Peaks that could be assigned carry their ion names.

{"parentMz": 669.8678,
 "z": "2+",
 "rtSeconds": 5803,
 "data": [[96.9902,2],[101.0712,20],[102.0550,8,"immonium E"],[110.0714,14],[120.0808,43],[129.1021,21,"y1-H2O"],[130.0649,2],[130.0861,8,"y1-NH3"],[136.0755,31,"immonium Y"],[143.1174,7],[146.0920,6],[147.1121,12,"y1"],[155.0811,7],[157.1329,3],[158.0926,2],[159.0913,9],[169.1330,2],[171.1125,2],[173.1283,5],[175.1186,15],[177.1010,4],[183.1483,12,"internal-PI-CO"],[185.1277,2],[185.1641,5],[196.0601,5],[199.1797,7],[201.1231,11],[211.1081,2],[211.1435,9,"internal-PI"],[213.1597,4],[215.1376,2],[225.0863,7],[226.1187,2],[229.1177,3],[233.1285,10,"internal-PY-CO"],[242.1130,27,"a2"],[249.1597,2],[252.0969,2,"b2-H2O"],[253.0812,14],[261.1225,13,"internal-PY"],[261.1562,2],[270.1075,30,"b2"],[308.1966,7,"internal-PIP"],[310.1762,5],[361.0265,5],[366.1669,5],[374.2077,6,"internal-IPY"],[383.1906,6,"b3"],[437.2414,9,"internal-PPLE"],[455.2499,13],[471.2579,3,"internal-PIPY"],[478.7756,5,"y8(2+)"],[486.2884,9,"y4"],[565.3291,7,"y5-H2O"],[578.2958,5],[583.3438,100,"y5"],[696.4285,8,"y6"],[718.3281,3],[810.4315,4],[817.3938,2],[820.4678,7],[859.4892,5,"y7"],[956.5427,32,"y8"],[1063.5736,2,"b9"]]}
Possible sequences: {"(+57.02)-DPIPYLPPLEK": "tentative", "D(+57.02)PIPYLPPLEK": "doubtful"}
Same sequence; the site is what is uncertain.

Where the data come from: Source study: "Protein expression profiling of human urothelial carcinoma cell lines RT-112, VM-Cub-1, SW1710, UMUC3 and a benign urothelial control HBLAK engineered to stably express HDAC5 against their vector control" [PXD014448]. The specimen is from Homo sapiens. The sample: strain: RT-112; material: cultured cells; genotype: HDAC5 overexpression (lentiviral); health: urothelial carcinoma; medium: DMEM GlutaMAX with 10% fetal calf serum. The sample was digested using trypsin. The instrument in this experiment was Q Exactive; ions were fragmented by HCD.